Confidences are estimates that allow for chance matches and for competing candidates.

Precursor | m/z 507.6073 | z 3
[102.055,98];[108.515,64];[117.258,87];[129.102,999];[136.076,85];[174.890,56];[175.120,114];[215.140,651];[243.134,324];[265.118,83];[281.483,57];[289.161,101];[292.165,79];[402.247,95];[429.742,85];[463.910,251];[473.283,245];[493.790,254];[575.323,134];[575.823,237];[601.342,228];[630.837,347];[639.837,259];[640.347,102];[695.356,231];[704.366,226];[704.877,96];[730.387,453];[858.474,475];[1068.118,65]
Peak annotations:
- 102.06: Imm-E
- 136.08: Imm-Y
- 175.12: y1
- 215.14: a2
- 243.13: b2
- 289.16: y2
- 292.17: YK internal
- 402.25: y3
- 429.74: y7^2
- 473.28: y4
- 493.79: y8^2
- 575.32: y9^2
- 601.34: y5
- 630.84: y10-H2O^2
- 639.84: y10^2
- 695.36: y11-H2O^2
- 704.37: y11^2
- 730.39: y6
- 858.47: y7
Peptide candidates: {"LEEYKKEQAINR": "confident"}
Molecular formula: C66H109N19O22
Precursor mass error: +0.4 ppm
Matched intensity: 68%
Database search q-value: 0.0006
Source protein: Small integral membrane protein 20 (SMIM20, Q8N5G0)
Protein's organism: Homo sapiens
Measured neutral mass: 1519.800 Da

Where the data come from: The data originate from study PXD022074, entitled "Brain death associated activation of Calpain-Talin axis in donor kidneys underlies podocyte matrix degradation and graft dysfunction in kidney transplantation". Organism: Homo sapiens. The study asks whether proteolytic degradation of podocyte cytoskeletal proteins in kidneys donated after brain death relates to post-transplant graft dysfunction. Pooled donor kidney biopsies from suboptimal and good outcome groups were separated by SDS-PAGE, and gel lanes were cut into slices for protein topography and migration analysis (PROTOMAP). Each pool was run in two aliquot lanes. The sample: run type: fraction series; material: kidney cortex biopsy, pooled; fraction: gel slice 24. Digestion enzyme: trypsin. Analysis was carried out on Q Exactive HF.